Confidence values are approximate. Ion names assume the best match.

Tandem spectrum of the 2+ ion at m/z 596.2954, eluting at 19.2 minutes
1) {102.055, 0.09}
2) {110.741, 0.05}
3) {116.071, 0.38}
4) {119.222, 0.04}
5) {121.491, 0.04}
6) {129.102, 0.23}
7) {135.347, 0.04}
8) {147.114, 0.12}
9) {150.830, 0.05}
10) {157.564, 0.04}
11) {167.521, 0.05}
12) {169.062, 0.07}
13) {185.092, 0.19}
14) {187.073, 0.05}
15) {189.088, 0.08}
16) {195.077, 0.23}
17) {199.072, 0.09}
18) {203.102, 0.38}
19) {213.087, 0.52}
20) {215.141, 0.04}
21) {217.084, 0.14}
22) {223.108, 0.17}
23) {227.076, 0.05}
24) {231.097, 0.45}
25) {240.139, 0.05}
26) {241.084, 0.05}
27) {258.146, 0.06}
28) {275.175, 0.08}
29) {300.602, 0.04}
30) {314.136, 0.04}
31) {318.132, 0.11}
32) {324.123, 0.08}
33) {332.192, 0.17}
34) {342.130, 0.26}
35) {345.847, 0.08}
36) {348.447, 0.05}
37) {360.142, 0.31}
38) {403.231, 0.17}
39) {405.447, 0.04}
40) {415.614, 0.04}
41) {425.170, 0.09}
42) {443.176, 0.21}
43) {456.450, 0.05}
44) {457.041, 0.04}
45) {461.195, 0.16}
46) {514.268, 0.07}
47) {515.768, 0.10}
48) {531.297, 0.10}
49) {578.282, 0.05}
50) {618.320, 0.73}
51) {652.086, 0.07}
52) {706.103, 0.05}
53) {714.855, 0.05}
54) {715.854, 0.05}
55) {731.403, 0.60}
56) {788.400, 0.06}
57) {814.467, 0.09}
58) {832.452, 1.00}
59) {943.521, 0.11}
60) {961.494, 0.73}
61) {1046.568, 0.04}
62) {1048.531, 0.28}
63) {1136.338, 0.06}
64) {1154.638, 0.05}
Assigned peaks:
y1	147.114
y2	275.175
y3	332.192
y4	403.231
y5	531.297
y6	618.320
y7	731.403
y8	832.452
y9	961.494
y10	1048.531
b2	231.097
b3	360.142
b4	461.195
y1-18	129.102
y2-17	258.146
y5-17	514.268
y10-18(2+)	515.768
b2-18	213.087
b3-18	342.130
b4-18	443.176
a1	116.071
a2	203.102
int(SE-28)	189.088
int(SE-18)	199.072
int(TL)	215.141
int(SE)	217.084
int(SET)	318.132
E immonium	102.055
Peptide: [Acetyl]-TSETLSQAGQK
How sure: 99%
Mods: acetylation on the N-terminus | Formula: C48H82N14O21 | Monoisotopic mass: 1190.5779 Da | Precursor mass error: -1.4 ppm | Explained intensity: 76% | Species: Homo sapiens

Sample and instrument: organism=Homo sapiens. The protein sample was treated with trypsin for digestion. Spectra were acquired by HCD fragmentation.